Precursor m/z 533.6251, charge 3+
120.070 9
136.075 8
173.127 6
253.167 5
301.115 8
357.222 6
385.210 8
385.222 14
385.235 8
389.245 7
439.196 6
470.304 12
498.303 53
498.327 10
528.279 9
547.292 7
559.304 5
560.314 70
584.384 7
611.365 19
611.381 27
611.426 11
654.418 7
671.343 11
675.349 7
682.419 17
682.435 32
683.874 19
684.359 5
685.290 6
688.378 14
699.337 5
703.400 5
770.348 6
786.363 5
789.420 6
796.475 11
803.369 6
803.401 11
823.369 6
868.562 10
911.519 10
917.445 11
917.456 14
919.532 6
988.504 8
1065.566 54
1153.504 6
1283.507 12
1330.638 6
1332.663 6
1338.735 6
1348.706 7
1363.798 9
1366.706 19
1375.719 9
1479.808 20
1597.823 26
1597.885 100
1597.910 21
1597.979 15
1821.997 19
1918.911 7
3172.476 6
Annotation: y1 +T 120.070 | y3 +RI 389.245 | y5 +GN 560.314 | y6 +Q 688.378 | y7 +D 803.401 | y8 +N 917.445 | y9 +A 988.504 | b3 +RVE 385.222 | b4 +I 498.303 | b5 +I 611.381 | b6 +A 682.419 | b7 +N 796.475 | b8 +D 911.519 | b12 1366.706 | b12 2+ 683.874 | b13 +I 1479.808 | y6-NH3 671.343 | y7-NH3 786.363 | b12-H2O 1348.706 | b12-NH3 2+ 675.349 | a3 357.222 | a4 470.304 | a12 1338.735 | AND internal 301.115
Peptide: RVEIIANDQGNRIT - confident
Mods: none; Mass error: -0.1 ppm; Explained intensity: 42%; Bond coverage: 10 of 13; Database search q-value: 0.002; Protein: Endoplasmic reticulum chaperone BiP (HSPA5, P11021); Residues: 49-62; Stretches of unproven order: R1-E3, G10-N11

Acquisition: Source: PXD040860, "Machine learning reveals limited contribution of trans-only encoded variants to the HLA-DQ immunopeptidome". The sample comes from Homo sapiens. Recorded for this sample: run type: fraction series; strain: IHW09023; material: HLA-homozygous B lymphoblastoid cells; medium: RPMI with 15% fetal bovine serum and sodium pyruvate; extract: HLA-DQ-bound peptides (SPVL3 antibody affinity eluate); fraction: RP-HPLC fraction 18. Proteolytic digestion was not part of the sample preparation. Note that the instrument was TripleTOF 5600.